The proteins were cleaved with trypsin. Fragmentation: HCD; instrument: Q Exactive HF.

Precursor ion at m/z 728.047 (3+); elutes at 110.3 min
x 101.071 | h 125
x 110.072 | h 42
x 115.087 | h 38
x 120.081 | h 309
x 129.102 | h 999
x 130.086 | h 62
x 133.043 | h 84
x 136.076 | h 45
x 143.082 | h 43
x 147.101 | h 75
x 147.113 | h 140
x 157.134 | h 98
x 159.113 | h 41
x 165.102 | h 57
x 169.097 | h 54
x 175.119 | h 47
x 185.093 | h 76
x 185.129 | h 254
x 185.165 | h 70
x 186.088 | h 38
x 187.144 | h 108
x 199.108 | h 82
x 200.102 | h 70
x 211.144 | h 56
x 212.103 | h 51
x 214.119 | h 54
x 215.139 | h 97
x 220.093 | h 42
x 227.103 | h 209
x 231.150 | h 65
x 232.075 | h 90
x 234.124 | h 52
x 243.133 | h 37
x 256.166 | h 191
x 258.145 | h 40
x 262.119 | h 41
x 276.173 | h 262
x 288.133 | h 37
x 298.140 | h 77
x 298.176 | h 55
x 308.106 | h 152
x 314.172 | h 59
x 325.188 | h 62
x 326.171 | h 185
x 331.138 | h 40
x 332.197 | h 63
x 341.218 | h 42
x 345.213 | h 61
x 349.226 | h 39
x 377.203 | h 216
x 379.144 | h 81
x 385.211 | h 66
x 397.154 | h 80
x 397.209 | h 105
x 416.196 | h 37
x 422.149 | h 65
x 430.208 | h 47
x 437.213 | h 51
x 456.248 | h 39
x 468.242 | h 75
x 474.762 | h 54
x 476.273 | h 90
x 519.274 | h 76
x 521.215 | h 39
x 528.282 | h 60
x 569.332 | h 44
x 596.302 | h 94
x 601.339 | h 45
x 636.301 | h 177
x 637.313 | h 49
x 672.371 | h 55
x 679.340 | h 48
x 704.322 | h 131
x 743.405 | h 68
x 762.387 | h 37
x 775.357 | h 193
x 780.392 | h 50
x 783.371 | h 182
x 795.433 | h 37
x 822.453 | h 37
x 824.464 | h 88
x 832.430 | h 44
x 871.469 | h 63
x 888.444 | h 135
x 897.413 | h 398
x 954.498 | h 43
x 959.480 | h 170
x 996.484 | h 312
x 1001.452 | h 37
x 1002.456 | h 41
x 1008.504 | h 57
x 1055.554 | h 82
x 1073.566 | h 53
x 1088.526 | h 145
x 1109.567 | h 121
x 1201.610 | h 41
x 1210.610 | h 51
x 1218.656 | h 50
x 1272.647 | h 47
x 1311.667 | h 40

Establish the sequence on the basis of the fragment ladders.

The precursor is at m/z 728.047, its charge is 3+, and its neutral mass is 2181.119 Da.

y series (read from the C-terminus; start 19.018, water plus a proton):
y1 147.113: +128.095 = K
y3 377.203: +230.090 = a gap consistent with E + T, or M + V
y4 476.273: +99.070 = V
y5 636.301: +160.028 = C(+57.02)
y6 783.371: +147.070 = F
y7 897.413: +114.042 = N
y8 996.484: +99.071 = V
y9 1109.567: +113.083 = L/I
y10 1210.610: +101.043 = T
y11 1311.667: +101.057 = T
MH+ exceeds the last y ion by 870.46, corresponding to residues left unassigned

b fragments, read from the N-terminus, starting with one proton (1.007):
b2 276.173: +275.166 = a gap consistent with F + K
b? 601.339: +325.166 = residues left unassigned
b? 672.371: +71.032 = A
b? 743.405: +71.034 = A
b? 871.469: +128.064 = Q
b? 1073.566: +202.097 = a gap consistent with A + M, or T + T

What the steps support is <275.166><325.166>AAQTTLVNFC(cam)V<230.090>K; they leave the rest open. Each L may be isoleucine.

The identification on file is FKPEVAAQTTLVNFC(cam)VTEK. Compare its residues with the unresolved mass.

The gap of 275.166 is FK, calculated 275.163.
The gap of 325.166 is PEV, calculated 325.164.
The gap of 230.090 is TE, calculated 230.090.
Its calculated mass is 2181.114 Da, and the precursor gives 2181.119.

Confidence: confident
Assigned peaks: 147.113 -> y1, 377.203 -> y3, 476.273 -> y4, 636.301 -> y5, 783.371 -> y6, 897.413 -> y7, 996.484 -> y8, 1109.567 -> y9, 1210.610 -> y10, 1311.667 -> y11, 276.173 -> b2, 601.339 -> b5, 672.371 -> b6, 743.405 -> b7, 871.469 -> b8, 1073.566 -> b10, 129.102 -> y1-H2O, 130.086 -> y1-NH3, 258.145 -> y2-H2O, 832.430 -> y15-NH3²⁺, 954.498 -> b9-H2O, 1055.554 -> b10-H2O, 528.282 -> b10-H2O²⁺, 326.171 -> int(PEV), 397.209 -> int(PEVA), 422.149 -> int(NFC(cam)), 521.215 -> int(VNFC(cam)), 596.302 -> int(PEVAAQ), 101.071 -> Imm-Q, 120.081 -> Imm-F, 133.043 -> Imm-C(cam)